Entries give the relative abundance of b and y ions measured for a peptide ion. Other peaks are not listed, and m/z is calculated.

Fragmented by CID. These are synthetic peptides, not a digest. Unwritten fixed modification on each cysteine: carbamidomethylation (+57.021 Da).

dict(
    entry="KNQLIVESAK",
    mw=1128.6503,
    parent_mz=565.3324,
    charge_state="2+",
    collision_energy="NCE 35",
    masses=[218.150, 243.145, 267.150, 305.182, 348.724, 371.204, 380.234, 413.245, 434.225, 444.263, 456.761, 484.288, 492.280, 501.285, 533.293, 597.372, 646.377, 696.440, 759.461, 825.483, 887.520, 912.515, 983.552, 1001.563],
    heights=[1, 7, 1, 18, 1, 2, 1, 1, 13, 1, 1, 8, 2, 4, 29, 10, 28, 10, 24, 13, 27, 4, 11, 100],
    assignment=["y2", "b2", "y5++", "y3", "b6++", "b3", "y7++", "b7++", "y4", "y8++", "b8++", "b4", "b9++", "y9++", "y5", "b5", "y6", "b6", "y7", "b7", "y8", "b8", "b9", "y9"]
)

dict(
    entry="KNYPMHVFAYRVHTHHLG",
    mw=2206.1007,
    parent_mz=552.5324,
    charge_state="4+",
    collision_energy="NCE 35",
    masses=[155.085, 189.123, 232.124, 234.454, 243.145, 252.134, 257.792, 267.477, 319.511, 326.182, 351.178, 363.516, 373.865, 386.184, 397.544, 400.712, 406.208, 417.871, 435.718, 446.567, 463.241, 478.762, 479.590, 502.927, 503.261, 509.252, 525.276, 560.294, 564.289, 582.296, 595.812, 601.307, 626.303, 627.982, 634.302, 655.662, 669.347, 673.669, 693.676, 701.348, 704.353, 711.363, 718.881, 771.361, 787.410, 800.416, 822.417, 852.931, 870.429, 872.941, 901.457, 941.470, 956.517, 1017.497, 1040.010, 1066.542, 1119.581, 1190.618, 1251.598, 1337.686, 1436.755],
    heights=[1, 5, 1, 1, 2, 2, 2, 1, 2, 8, 1, 5, 2, 36, 2, 3, 3, 2, 13, 5, 6, 7, 9, 11, 11, 12, 30, 3, 3, 3, 15, 27, 4, 9, 19, 11, 100, 48, 72, 6, 4, 21, 54, 16, 11, 3, 3, 2, 2, 3, 35, 9, 1, 1, 1, 1, 1, 1, 1, 1, 1],
    assignment=["y4+++", "y2", "y4++", "y6+++", "b2", "b4++", "b6+++", "y7+++", "y8+++", "y3", "y6++", "b9+++", "y9+++", "b6++", "y10+++", "y7++", "b3", "b10+++", "b7++", "y11+++", "y4", "y8++", "y12+++", "b12+++", "b4", "b8++", "y13+++", "y9++", "y5", "b14+++", "y10++", "y15+++", "b10++", "b15+++", "b5", "y16+++", "y11++", "b16+++", "y17+++", "y6", "b11++", "b17+++", "y12++", "b6", "y13++", "y7", "b13++", "y14++", "b7", "b14++", "y15++", "b15++", "y8", "b8", "y17++", "b17++", "y9", "y10", "b10", "y11", "y12"]
)

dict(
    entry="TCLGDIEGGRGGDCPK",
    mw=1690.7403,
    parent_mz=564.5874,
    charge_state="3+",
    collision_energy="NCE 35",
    masses=[244.166, 260.115, 262.086, 317.137, 375.170, 395.187, 404.196, 423.698, 432.191, 452.209, 516.730, 519.223, 530.248, 547.218, 558.759, 573.272, 576.245, 587.269, 630.786, 633.266, 644.783, 659.296, 660.302, 715.838, 724.798, 773.325, 789.345, 789.367, 795.854, 846.366, 846.389, 903.388, 903.410, 1032.453, 1059.489],
    heights=[1, 1, 11, 1, 4, 1, 4, 1, 1, 4, 4, 1, 1, 4, 2, 6, 1, 1, 5, 1, 2, 36, 24, 100, 1, 1, 1, 1, 3, 1, 1, 1, 1, 1, 1],
    assignment=["y2", "y4++", "b2", "y6++", "b3", "y7++", "y3", "y8++", "b4", "y9++", "y10++", "y4", "b10++", "b5", "b11++", "y11++", "y5", "b12++", "y12++", "y6", "b13++", "y13++", "b6", "y14++", "b14++", "b15++", "b7", "y7", "y15++", "b8", "y8", "b9", "y9", "y10", "b10"]
)

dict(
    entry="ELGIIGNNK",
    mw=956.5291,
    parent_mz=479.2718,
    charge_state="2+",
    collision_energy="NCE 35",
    masses=[147.113, 243.134, 261.156, 273.156, 300.155, 329.698, 358.208, 375.199, 413.239, 432.220, 526.324, 545.304, 583.345, 658.388, 697.388, 715.410, 811.431, 828.494],
    heights=[1, 5, 2, 1, 2, 1, 4, 3, 12, 80, 7, 100, 1, 2, 1, 18, 1, 1],
    assignment=["y1", "b2", "y2", "y5++", "b3", "y6++", "y7++", "y3", "b4", "y4", "b5", "y5", "b6", "y6", "b7", "y7", "b8", "y8"]
)

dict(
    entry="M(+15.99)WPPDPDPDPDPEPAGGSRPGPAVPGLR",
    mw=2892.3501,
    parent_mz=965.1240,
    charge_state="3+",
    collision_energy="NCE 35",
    masses=[271.176, 288.203, 334.122, 355.221, 431.175, 432.259, 442.277, 528.228, 541.346, 582.336, 610.847, 612.383, 643.254, 646.365, 694.891, 709.436, 759.413, 766.457, 807.939, 855.334, 863.510, 865.453, 913.979, 971.492, 1015.931, 1020.019, 1064.458, 1067.414, 1092.968, 1106.643, 1126.059, 1141.495, 1163.664, 1177.013, 1220.686, 1226.547, 1232.099, 1275.074, 1279.494, 1280.625, 1291.723, 1303.584, 1360.126, 1373.665, 1376.546, 1388.776, 1505.589, 1517.818, 1602.642, 1614.871, 1673.679, 1729.898, 1826.951, 1874.754, 1941.978],
    heights=[1, 1, 4, 2, 2, 1, 1, 1, 1, 1, 1, 1, 23, 1, 10, 1, 1, 1, 97, 19, 4, 3, 60, 1, 1, 82, 1, 10, 1, 1, 100, 1, 2, 1, 1, 3, 15, 1, 9, 38, 1, 1, 2, 1, 1, 1, 1, 1, 1, 3, 1, 1, 1, 1, 1],
    assignment=["y5++", "y2", "b2", "y7++", "b3", "y9++", "y4", "b4", "y5", "y12++", "y13++", "y6", "b5", "y14++", "y15++", "y7", "y16++", "y8", "y17++", "b7", "y9", "y18++", "y19++", "y20++", "b19++", "y21++", "b20++", "b9", "b21++", "y11", "y23++", "b22++", "y12", "b23++", "y13", "b24++", "y25++", "b25++", "b11", "y26++", "y14", "b26++", "b27++", "y27++", "b12", "y15", "b13", "y16", "b14", "y17", "b15", "y18", "y19", "b18", "y20"]
)

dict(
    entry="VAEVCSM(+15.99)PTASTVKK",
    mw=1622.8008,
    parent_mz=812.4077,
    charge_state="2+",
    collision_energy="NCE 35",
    masses=[275.208, 300.155, 374.276, 399.224, 416.250, 475.324, 489.768, 533.284, 559.254, 562.356, 613.299, 633.393, 646.286, 662.834, 727.355, 734.441, 739.355, 762.873, 793.322, 831.493, 890.375, 978.529, 991.422, 1062.459, 1065.561, 1149.491, 1225.592, 1250.539, 1324.660, 1349.608, 1453.703, 1477.703, 1524.740],
    heights=[6, 22, 7, 12, 2, 9, 2, 4, 9, 20, 23, 19, 5, 37, 35, 59, 4, 16, 26, 100, 1, 14, 3, 8, 45, 25, 53, 2, 12, 4, 2, 5, 1],
    assignment=["y2", "b3", "y3", "b4", "y8++", "y4", "y9++", "y10++", "b5", "y5", "y11++", "y6", "b6", "y12++", "y13++", "y7", "b14++", "y14++", "b7", "y8", "b8", "y9", "b9", "b10", "y10", "b11", "y11", "b12", "y12", "b13", "y13", "b14", "y14"]
)

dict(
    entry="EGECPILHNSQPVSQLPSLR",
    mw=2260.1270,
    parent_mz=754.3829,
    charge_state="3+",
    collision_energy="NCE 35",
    masses=[288.203, 293.190, 316.114, 357.219, 375.235, 400.735, 450.269, 472.288, 476.145, 498.795, 562.825, 573.197, 585.372, 606.341, 633.283, 663.362, 681.809, 686.281, 713.430, 731.343, 731.892, 774.859, 799.365, 800.462, 838.888, 844.976, 893.502, 895.431, 899.531, 936.424, 943.957, 973.517, 987.473, 996.584, 1044.015, 1050.467, 1066.549, 1124.642, 1137.499, 1211.674, 1265.558, 1362.611, 1461.679, 1548.711],
    heights=[2, 1, 2, 1, 2, 4, 2, 64, 6, 94, 4, 4, 29, 8, 62, 5, 8, 6, 25, 30, 30, 8, 7, 59, 8, 5, 27, 34, 8, 7, 5, 17, 1, 100, 2, 2, 1, 4, 5, 3, 26, 2, 1, 1],
    assignment=["y2", "y5++", "b3", "y6++", "y3", "y7++", "y8++", "y4", "b4", "y9++", "y10++", "b5", "y5", "y11++", "b11++", "y12++", "b12++", "b6", "y6", "b13++", "y13++", "b14++", "b7", "y7", "b15++", "y15++", "y16++", "b16++", "y8", "b8", "b17++", "y17++", "b18++", "y9", "b19++", "b9", "y19++", "y10", "b10", "y11", "b11", "b12", "b13", "b14"]
)

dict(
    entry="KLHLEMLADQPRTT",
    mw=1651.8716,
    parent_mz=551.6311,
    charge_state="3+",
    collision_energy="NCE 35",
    masses=[189.111, 190.126, 221.113, 237.637, 242.186, 311.190, 359.180, 376.710, 377.214, 379.245, 394.698, 433.252, 451.241, 468.770, 474.267, 492.329, 516.761, 526.284, 581.282, 590.313, 602.326, 621.372, 637.824, 638.840, 706.354, 716.890, 717.353, 752.412, 767.414, 788.390, 865.496, 901.474, 936.534, 1032.514, 1051.560, 1161.557, 1179.619, 1276.672],
    heights=[1, 1, 4, 6, 5, 4, 8, 11, 11, 10, 6, 40, 12, 50, 94, 38, 28, 50, 15, 100, 21, 10, 12, 9, 10, 8, 45, 11, 52, 25, 12, 4, 9, 1, 4, 1, 2, 1],
    assignment=["y3++", "b3++", "y2", "y4++", "b2", "b5++", "y6++", "b6++", "y3", "b3", "y7++", "b7++", "y8++", "b8++", "y4", "b4", "y9++", "b9++", "y10++", "b10++", "y5", "b5", "y11++", "b11++", "y12++", "b12++", "y6", "b6", "b13++", "y7", "b7", "y8", "b8", "y9", "b9", "y10", "b10", "b11"]
)

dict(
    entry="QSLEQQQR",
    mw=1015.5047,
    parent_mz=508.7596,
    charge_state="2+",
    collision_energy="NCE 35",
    masses=[175.119, 216.098, 280.151, 303.178, 329.182, 401.214, 431.236, 444.730, 458.225, 559.295, 586.283, 688.337, 714.342, 801.421, 842.400, 888.453],
    heights=[36, 13, 3, 39, 19, 30, 100, 24, 10, 68, 6, 41, 5, 19, 17, 1],
    assignment=["y1", "b2", "y4++", "y2", "b3", "y6++", "y3", "y7++", "b4", "y4", "b5", "y5", "b6", "y6", "b7", "y7"]
)

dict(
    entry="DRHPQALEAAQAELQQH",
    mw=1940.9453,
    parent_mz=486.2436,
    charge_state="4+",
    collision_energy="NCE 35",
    masses=[142.571, 156.077, 169.421, 205.101, 206.601, 212.107, 235.786, 263.143, 272.135, 273.480, 284.135, 316.495, 327.664, 340.174, 353.175, 363.182, 363.853, 406.539, 409.194, 412.194, 427.212, 430.218, 462.730, 473.232, 474.238, 498.249, 506.247, 509.757, 510.927, 525.278, 545.275, 553.613, 557.613, 562.770, 596.299, 609.305, 609.647, 619.312, 634.306, 644.823, 654.321, 705.343, 709.345, 718.860, 725.358, 765.887, 767.386, 818.427, 853.416, 924.453, 947.469, 1018.506],
    heights=[1, 14, 1, 1, 1, 1, 1, 9, 2, 1, 7, 5, 4, 6, 3, 16, 32, 66, 23, 25, 17, 77, 11, 57, 55, 3, 3, 54, 36, 44, 57, 19, 3, 5, 9, 100, 100, 4, 3, 43, 37, 2, 60, 1, 34, 3, 1, 1, 1, 1, 1, 1],
    assignment=["y2++", "y1", "b4+++", "b3++", "y3++", "b5+++", "b6+++", "y4++", "b2", "b7+++", "y2", "b8+++", "y5++", "b9+++", "b6++", "y6++", "b10+++", "b11+++", "b3", "y3", "y7++", "b12+++", "y8++", "b13+++", "b8++", "y9++", "b4", "b9++", "b14+++", "y4", "b10++", "b15+++", "y15+++", "y10++", "b16+++", "b11++", "y16+++", "y11++", "b5", "b12++", "y5", "b6", "b13++", "y13++", "y6", "b14++", "y14++", "b7", "y7", "y8", "b8", "b9"]
)

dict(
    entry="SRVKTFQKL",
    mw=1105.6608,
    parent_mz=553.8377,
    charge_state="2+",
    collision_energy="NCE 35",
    masses=[244.140, 260.197, 268.166, 286.679, 343.209, 360.214, 388.255, 424.243, 471.304, 488.290, 510.322, 535.324, 572.352, 636.372, 719.420, 764.466, 847.478, 863.535, 975.573, 1019.636],
    heights=[2, 5, 1, 1, 2, 1, 1, 2, 7, 100, 2, 13, 1, 2, 6, 1, 22, 2, 1, 1],
    assignment=["b2", "y2", "y4++", "b5++", "b3", "b6++", "y3", "b7++", "b4", "b8++", "y8++", "y4", "b5", "y5", "b6", "y6", "b7", "y7", "b8", "y8"]
)